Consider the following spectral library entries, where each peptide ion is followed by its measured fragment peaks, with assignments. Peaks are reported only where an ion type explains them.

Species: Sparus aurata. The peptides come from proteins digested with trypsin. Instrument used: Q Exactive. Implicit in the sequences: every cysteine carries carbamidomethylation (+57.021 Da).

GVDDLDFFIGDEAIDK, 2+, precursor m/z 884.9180
m/z=129.102 | I=1000 | ann=a2
m/z=130.086 | I=268 | ann=y1-NH3
m/z=157.097 | I=234 | ann=b2
m/z=262.139 | I=348 | ann=y2
m/z=344.144 | I=213 | ann=int(DDL)
m/z=373.133 | I=192 | ann=int(GDEA)
m/z=387.151 | I=315 | ann=b4
m/z=446.258 | I=292 | ann=y4
m/z=575.304 | I=253 | ann=y5
m/z=747.352 | I=582 | ann=y7
m/z=860.434 | I=661 | ann=y8
m/z=1007.504 | I=568 | ann=y9
m/z=1269.594 | I=325 | ann=y11
How sure: 0.99